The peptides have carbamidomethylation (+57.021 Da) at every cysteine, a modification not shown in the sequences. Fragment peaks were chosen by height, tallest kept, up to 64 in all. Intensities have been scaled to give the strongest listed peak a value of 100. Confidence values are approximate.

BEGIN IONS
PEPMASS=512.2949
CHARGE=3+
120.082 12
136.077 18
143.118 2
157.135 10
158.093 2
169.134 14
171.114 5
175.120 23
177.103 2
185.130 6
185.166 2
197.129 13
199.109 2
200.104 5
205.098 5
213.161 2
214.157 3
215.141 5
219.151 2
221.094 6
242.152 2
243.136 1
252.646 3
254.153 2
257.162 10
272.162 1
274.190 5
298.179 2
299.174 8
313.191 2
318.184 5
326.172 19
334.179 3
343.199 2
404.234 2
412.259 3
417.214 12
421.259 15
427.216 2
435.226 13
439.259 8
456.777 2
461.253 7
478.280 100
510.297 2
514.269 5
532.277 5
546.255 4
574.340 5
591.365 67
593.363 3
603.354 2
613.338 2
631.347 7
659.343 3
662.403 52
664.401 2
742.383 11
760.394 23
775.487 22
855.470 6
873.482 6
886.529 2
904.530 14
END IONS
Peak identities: 175.12 -> y1 +R; 274.19 -> y2 +V; 421.26 -> y3 +F; 478.28 -> y4 +G; 591.37 -> y5 +L; 662.40 -> y6 +A; 775.49 -> y7 +L; 904.53 -> y8 +E; 221.09 -> b2 +YG; 334.18 -> b3 +L; 435.23 -> b4 +T; 532.28 -> b5 +P; 631.35 -> b6 +V; 760.39 -> b7 +E; 873.48 -> b8 +L; 158.09 -> y1-NH3; 257.16 -> y2-NH3; 404.23 -> y3-NH3; 461.25 -> y4-NH3; 574.34 -> y5-NH3; 886.53 -> y8-H2O; 417.21 -> b4-H2O; 514.27 -> b5-H2O; 613.34 -> b6-H2O; 742.38 -> b7-H2O; 855.47 -> b8-H2O; 603.35 -> a6; 143.12 -> int. GL-CO; 157.14 -> int. LA-CO; 169.13 -> int. PV-CO; 171.11 -> int. GL; 177.10 -> int. GF-CO; 185.13 -> int. LA; 197.13 -> int. PV; 199.11 -> int. TP; 205.10 -> int. GF; 215.14 -> int. LT; 242.15 -> int. ALG; 243.14 -> int. EL; 254.15 -> int. GLT-H2O; 272.16 -> int. GLT; 298.18 -> int. TPV; 318.18 -> int. LGF; 326.17 -> int. PVE; 439.26 -> int. PVEL; 510.30 -> int. PVELA; 120.08 -> imm(F); 136.08 -> imm(Y)
ID: YGLTPVELALGFVR
Confidence in the match: secure
Could also be: none in contention
Mods: none; Elemental formula: C73H115N17O19; Precursor mass error: +4.8 ppm

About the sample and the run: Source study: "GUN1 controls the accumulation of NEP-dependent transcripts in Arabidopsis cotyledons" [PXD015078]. The sample was taken from Arabidopsis thaliana. Experimental condition: strain: Col-0; genotype: wild type; material: seedlings (cotyledons); treatment: lincomycin; time: 6 days after sowing; extract: soluble protein fraction. Digestion was done with trypsin. What were the spectra measured on? Q Exactive.